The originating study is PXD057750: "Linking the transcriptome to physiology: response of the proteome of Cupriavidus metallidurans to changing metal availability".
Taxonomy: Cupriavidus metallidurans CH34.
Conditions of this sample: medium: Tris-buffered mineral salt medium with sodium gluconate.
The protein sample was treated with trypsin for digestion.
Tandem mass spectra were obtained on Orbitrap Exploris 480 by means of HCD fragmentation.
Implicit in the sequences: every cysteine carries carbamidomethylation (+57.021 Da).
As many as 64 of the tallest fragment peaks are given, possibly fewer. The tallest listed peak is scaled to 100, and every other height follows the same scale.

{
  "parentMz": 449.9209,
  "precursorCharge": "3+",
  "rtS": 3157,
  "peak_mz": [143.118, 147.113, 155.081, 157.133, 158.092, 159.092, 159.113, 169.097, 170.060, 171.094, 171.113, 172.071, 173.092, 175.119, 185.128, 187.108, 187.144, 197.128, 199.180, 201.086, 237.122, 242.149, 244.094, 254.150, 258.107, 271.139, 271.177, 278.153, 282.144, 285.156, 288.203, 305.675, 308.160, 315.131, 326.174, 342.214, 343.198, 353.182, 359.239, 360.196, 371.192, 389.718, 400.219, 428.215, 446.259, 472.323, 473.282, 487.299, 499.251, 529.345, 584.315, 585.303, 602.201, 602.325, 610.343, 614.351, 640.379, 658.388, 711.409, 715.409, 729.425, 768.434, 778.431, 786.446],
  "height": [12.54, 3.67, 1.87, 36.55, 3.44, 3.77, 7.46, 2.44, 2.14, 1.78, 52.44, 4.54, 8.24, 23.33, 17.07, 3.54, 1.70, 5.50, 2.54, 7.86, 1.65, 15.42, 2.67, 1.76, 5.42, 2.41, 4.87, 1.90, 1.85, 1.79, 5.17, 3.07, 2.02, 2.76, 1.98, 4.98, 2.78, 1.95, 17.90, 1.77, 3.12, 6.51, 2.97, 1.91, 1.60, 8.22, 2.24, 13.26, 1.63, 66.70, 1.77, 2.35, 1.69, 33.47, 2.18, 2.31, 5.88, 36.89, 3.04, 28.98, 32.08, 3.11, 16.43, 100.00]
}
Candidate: VSVNGLPAHIGQR
How sure: high
Modifications: none | Chemical formula: C58H98N20O17 | Calculated monoisotopic mass: 1346.7419 Da | Matched intensity: 12% | Protein match: Pseudouridine synthase (Rmet_2034, Q1LLR3) | Order taken from the database: V1-S2, V3-N4, P7-A8, G11-Q12
Identified fragments: 158.09 y(1)-NH3; 159.11 a(2); 169.10 b(2)-H2O; 175.12 y(1); 187.11 b(2); 305.68 y(5)^2; 360.20 y(3); 389.72 y(7)^2; 400.22 b(4); 446.26 y(8)^2; 473.28 y(4); 610.34 y(5); 778.43 y(7)